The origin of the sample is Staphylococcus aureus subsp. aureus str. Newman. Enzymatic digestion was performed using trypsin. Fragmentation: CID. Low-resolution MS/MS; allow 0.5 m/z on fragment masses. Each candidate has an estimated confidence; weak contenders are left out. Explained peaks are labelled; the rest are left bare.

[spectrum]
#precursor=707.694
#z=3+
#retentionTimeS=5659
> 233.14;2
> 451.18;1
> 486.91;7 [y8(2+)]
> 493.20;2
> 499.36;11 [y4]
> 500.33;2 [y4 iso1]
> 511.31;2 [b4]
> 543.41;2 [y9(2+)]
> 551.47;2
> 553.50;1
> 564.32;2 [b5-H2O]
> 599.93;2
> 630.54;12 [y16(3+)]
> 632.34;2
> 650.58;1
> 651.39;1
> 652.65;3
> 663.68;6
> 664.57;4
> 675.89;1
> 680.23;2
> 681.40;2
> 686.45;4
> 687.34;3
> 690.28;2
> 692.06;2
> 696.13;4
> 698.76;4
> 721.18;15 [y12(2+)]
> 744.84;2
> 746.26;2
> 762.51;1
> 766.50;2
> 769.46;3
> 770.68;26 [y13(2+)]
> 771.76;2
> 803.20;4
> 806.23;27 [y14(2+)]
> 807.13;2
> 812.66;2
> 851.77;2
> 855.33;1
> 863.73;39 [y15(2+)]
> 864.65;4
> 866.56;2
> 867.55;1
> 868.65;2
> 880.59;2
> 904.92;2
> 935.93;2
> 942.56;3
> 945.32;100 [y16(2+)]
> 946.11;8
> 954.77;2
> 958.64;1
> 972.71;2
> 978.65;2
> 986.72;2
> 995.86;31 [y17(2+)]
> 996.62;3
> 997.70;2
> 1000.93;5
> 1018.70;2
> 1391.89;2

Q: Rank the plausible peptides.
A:
1. MTYDAVNQIITEKDPNIR - 99%

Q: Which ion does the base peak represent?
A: The signal at m/z 945.32 is annotated y16(2+): the last 16 residues (YDAVNQIITEKDPNIR), charge 2+.